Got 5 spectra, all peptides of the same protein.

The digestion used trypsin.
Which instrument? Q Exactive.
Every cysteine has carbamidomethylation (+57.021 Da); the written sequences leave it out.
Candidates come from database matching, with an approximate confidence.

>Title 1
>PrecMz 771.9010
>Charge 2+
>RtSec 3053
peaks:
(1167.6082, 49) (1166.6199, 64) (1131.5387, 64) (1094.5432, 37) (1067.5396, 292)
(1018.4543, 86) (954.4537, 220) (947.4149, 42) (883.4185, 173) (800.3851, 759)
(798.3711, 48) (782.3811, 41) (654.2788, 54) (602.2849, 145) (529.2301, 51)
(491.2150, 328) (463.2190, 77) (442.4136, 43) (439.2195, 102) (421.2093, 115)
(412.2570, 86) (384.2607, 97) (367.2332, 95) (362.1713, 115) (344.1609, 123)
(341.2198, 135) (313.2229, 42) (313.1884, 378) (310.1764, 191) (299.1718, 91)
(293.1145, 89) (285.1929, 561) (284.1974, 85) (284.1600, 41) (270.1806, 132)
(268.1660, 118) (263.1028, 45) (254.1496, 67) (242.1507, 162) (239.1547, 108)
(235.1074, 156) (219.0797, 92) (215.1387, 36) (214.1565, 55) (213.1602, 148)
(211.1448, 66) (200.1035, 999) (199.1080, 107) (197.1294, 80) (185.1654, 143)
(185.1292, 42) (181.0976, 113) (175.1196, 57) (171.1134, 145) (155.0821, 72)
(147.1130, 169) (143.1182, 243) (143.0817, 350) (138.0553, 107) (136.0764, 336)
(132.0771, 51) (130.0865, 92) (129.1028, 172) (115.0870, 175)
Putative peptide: AAGLVLAM(+15.99)PTYEYK
Chance of being right: 99%
Competing matches: none
Identified fragments:
147.1130  y1
310.1764  y2
439.2195  y3
602.2849  y4
800.3851  y6
947.4149  y7
1018.4543  y8
1131.5387  y9
143.0817  b2
200.1035  b3
313.1884  b4
412.2570  b5
129.1028  y1-H2O
130.0865  y1-NH3
421.2093  y3-H2O
782.3811  y6-H2O
883.4185  y7-CH4SO
954.4537  y8-CH4SO
1067.5396  y9-CH4SO
115.0870  a2
285.1929  a4
384.2607  a5
143.1182  int GL-CO
171.1134  int GL
181.0976  int PT-H2O
185.1292  int LA
185.1654  int LV-CO
199.1080  int PT
213.1602  int LV
219.0797  int AM(+15.99)
242.1507  int AGL
270.1806  int GLV
284.1974  int VLA
293.1145  int YE
341.2198  int AGLV
344.1609  int PTY-H2O
362.1713  int PTY
491.2150  int PTYE
654.2788  int PTYEY
136.0764  imm(Y)

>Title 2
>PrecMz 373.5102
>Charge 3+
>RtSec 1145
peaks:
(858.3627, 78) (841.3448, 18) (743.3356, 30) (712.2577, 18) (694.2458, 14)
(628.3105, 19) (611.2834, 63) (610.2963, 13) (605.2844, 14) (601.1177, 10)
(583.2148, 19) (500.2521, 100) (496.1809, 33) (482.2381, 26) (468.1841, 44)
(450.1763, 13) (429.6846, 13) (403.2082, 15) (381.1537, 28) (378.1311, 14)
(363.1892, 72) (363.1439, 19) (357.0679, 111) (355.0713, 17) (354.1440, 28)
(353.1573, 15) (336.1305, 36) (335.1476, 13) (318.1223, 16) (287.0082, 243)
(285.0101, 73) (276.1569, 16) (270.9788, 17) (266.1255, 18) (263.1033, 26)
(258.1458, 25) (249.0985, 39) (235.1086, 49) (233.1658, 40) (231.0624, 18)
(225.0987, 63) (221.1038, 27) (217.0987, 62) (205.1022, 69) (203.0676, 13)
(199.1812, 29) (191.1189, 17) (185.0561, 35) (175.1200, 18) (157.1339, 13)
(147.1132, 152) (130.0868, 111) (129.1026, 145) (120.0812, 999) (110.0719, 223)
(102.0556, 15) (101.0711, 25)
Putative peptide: IFDDQHSEK
Chance of being right: 99%
Competing matches: none
Identified fragments:
147.1132  y1
276.1569  y2
363.1892  y3
500.2521  y4
628.3105  y5
743.3356  y6
858.3627  y7
429.6846  y7^2
129.1026  y1-H2O
130.0868  y1-NH3
258.1458  y2-H2O
482.2381  y4-H2O
610.2963  y5-H2O
611.2834  y5-NH3
233.1658  a2
203.0676  int DD-CO
225.0987  int HS
231.0624  int DD
235.1086  int FD-CO
263.1033  int FD
266.1255  int QH
335.1476  int QHS-H2O
336.1305  int HSE-H2O
353.1573  int QHS
354.1440  int HSE
378.1311  int FDD
381.1537  int DQH
468.1841  int DQHS
496.1809  int DDQH
101.0711  imm(Q)
102.0556  imm(E)
110.0719  imm(H)
120.0812  imm(F)

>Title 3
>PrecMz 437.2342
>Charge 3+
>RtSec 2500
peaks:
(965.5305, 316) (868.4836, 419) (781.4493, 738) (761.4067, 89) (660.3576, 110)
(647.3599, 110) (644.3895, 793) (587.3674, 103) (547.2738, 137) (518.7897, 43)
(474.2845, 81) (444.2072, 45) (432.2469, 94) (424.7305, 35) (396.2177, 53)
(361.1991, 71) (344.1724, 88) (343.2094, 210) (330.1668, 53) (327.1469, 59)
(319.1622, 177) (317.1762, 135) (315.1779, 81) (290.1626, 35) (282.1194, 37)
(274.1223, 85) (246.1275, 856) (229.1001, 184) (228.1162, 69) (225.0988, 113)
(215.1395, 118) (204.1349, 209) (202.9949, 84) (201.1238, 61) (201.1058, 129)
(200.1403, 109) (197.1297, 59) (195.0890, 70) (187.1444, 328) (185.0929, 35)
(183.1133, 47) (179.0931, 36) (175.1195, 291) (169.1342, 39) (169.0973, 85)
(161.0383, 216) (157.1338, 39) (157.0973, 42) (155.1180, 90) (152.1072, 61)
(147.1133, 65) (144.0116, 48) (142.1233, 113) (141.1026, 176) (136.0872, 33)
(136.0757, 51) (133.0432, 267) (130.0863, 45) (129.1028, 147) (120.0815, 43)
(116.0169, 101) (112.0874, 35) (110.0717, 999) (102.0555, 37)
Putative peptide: CIAPSHGLIWR
Chance of being right: 99%
Competing matches: none
Identified fragments:
175.1195  y1
361.1991  y2
474.2845  y3
587.3674  y4
644.3895  y5
781.4493  y6
868.4836  y7
965.5305  y8
518.7897  y9^2
274.1223  b2
344.1724  y2-NH3
327.1469  b3-H2O
133.0432  a1
246.1275  a2
141.1026  int AP-CO
157.0973  int PS-CO
169.0973  int AP
185.0929  int PS
195.0890  int HG
225.0988  int SH
282.1194  int SHG
110.0717  imm(H)
112.0874  imm(R-NH3)

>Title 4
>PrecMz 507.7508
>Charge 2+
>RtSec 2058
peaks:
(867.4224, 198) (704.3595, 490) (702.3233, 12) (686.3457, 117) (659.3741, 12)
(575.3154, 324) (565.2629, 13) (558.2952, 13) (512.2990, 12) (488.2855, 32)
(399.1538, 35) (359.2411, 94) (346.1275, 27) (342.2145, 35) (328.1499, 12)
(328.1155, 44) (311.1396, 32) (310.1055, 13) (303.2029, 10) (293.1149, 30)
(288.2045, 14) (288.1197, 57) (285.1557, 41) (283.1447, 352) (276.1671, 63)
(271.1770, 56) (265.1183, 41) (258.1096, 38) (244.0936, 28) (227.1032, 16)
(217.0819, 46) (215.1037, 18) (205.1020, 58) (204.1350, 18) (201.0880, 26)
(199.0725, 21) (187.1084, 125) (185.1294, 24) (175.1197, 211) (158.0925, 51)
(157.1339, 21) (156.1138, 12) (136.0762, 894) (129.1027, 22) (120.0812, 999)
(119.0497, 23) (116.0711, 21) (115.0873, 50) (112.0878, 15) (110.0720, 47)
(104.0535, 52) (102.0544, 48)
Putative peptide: FYESEALR
Chance of being right: 99%
Competing matches: none
Identified fragments:
175.1197  y1
288.2045  y2
359.2411  y3
488.2855  y4
575.3154  y5
704.3595  y6
867.4224  y7
311.1396  b2
158.0925  y1-NH3
271.1770  y2-NH3
342.2145  y3-NH3
558.2952  y5-NH3
686.3457  y6-H2O
283.1447  a2
157.1339  int AL-CO
185.1294  int AL
199.0725  int ES-H2O
201.0880  int EA
217.0819  int ES
265.1183  int YE-CO
288.1197  int SEA
293.1149  int YE
328.1155  int ESE-H2O
346.1275  int ESE
102.0544  imm(E)
112.0878  imm(R-NH3)
120.0812  imm(F)
136.0762  imm(Y)

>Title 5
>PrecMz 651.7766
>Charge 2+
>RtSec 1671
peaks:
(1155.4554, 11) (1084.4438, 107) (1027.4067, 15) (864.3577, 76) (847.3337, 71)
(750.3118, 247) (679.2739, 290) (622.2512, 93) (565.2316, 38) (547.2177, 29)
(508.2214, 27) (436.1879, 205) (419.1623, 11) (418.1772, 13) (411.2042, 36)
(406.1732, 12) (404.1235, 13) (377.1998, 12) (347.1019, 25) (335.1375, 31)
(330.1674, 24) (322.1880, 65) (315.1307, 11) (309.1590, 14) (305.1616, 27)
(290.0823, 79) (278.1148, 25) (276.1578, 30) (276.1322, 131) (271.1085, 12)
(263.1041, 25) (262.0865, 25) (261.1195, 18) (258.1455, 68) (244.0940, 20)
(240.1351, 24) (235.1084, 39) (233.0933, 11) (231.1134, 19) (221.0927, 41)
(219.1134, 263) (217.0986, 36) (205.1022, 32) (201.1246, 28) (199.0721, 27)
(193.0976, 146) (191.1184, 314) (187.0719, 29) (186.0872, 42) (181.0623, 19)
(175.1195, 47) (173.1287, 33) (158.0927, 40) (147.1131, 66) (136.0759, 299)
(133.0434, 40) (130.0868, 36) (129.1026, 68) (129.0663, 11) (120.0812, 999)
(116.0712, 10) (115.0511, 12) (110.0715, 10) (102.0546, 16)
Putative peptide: FAGYNAGGECEK
Chance of being right: 99%
Competing matches: none
Identified fragments:
147.1131  y1
276.1578  y2
436.1879  y3
565.2316  y4
622.2512  y5
679.2739  y6
750.3118  y7
864.3577  y8
1084.4438  y10
219.1134  b2
276.1322  b3
1027.4067  b10
129.1026  y1-H2O
130.0868  y1-NH3
258.1455  y2-H2O
418.1772  y3-H2O
419.1623  y3-NH3
547.2177  y4-H2O
847.3337  y8-NH3
191.1184  a2
115.0511  int GG
129.0663  int AG
158.0927  int NA-CO
186.0872  int NA
187.0719  int GE
193.0976  int GY-CO
221.0927  int GY
244.0940  int GGE
262.0865  int EC-CO
278.1148  int YN
290.0823  int EC
315.1307  int AGGE
335.1375  int GYN
347.1019  int GEC
404.1235  int GGEC
406.1732  int AGYN
102.0546  imm(E)
120.0812  imm(F)
133.0434  imm(C(cam))
136.0759  imm(Y)

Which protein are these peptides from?
Flavodoxin-like domain-containing protein (HMPREF9195_01454, A0AA87NLP7, Treponema medium).

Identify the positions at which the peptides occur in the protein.
IFDDQHSEK (181-189), FYESEALR (193-200), CIAPSHGLIWR (227-237), FAGYNAGGECEK (250-261), AAGLVLAMPTYEYK (312-325).

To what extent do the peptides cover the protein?
13% of the sequence (54 out of 409 residues).